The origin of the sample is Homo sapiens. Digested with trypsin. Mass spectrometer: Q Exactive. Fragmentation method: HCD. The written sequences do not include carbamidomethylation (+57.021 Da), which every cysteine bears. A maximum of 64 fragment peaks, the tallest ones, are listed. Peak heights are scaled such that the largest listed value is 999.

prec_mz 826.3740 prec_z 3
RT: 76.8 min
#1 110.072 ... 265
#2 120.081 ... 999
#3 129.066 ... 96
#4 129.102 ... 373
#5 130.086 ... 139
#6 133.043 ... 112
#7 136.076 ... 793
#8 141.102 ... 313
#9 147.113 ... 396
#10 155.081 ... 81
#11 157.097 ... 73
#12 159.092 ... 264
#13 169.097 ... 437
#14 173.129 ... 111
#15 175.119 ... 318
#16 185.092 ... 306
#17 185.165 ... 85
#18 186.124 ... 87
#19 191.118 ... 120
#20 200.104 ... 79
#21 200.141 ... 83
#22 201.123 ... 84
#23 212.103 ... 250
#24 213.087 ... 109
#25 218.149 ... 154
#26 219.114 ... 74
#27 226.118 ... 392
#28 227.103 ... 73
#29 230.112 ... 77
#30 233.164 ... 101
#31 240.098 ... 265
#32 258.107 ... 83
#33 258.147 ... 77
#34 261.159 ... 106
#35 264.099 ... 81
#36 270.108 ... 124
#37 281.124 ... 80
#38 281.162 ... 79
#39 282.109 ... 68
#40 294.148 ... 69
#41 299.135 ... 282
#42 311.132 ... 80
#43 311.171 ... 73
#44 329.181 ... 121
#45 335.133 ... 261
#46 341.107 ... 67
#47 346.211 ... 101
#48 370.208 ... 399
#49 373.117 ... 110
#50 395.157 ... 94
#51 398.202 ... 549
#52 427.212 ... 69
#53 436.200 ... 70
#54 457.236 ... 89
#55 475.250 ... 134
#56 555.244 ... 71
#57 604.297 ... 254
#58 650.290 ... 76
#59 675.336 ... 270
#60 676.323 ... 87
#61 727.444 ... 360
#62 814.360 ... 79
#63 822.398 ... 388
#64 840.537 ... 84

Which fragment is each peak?
147.113 y1, 218.149 y2, 346.211 y3, 475.250 y4, 604.297 y5, 675.336 y6, 822.398 y7, 185.092 b2, 299.135 b3, 398.202 b4, 814.360 b8, 129.102 y1-H2O, 130.086 y1-NH3, 200.141 y2-H2O, 201.123 y2-NH3, 329.181 y3-NH3, 457.236 y4-H2O, 281.124 b3-H2O, 282.109 b3-NH3, 157.097 a2, 370.208 a4, 226.118 int(PAG), 270.108 int(PGD), 311.171 int(PNV), 373.117 int(PDC), 120.081 immonium F, 133.043 immonium C(cam)

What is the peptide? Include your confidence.
SPNVPGDFPDCPAGMLFAEEQAK
Reliability: very strong
Runners-up: none found

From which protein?
Ribonucleases P/MRP protein subunit POP1 (POP1, Q99575), residues 656 to 678.

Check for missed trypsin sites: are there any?
No missed cleavages.

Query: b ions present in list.
b2, b3, b4 and b8.

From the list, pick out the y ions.
y1, y2, y3, y4, y5, y6 and y7.